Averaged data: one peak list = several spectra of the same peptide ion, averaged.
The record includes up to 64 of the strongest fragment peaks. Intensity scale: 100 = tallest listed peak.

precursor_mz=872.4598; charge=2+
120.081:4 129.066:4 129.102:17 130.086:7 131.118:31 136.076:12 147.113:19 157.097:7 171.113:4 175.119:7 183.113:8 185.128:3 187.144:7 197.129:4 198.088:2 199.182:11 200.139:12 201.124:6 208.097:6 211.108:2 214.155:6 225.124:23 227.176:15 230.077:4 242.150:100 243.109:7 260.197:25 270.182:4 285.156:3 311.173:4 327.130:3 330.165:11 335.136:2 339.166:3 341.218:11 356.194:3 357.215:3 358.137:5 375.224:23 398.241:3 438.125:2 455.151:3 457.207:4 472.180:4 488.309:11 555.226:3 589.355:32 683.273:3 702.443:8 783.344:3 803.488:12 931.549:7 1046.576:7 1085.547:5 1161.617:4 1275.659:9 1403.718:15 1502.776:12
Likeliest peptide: IQVGANDN[+0.9840]QTITIDLK
Assignment confidence: 0.99
Close rivals: nothing close
Modifications: deamidation on N8; Chemical formula: C74H126N20O28; Monoisotopic mass: 1742.9050 Da; Backbone bonds with an ion: 14 of 15; Source protein: Flagellin (fliC, P04949); Taxon: Escherichia coli
Labelled peaks: b2 (242.150), y5 (589.355), y2 (260.197), b2-NH3 (225.124), y3 (375.224), y1 (147.113), y1-H2O (129.102), y13 (1403.718), y7 (803.488), y14 (1502.776), internal-TID (330.165), y4 (488.309), b3 (341.218), y11 (1275.659), y6 (702.443), internal-GAN (243.109), y9 (1046.576), y1-NH3 (130.086), y8 (931.549), internal-VG (157.097), a2 (214.155), internal-GAND (358.137), internal-ND (230.077), y10 (1161.617), internal-GA (129.066), internal-QVG (285.156), internal-QVGA (356.194), b4 (398.241), y3-H2O (357.215)

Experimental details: Sample: Escherichia coli. The experiment used HCD for fragmentation.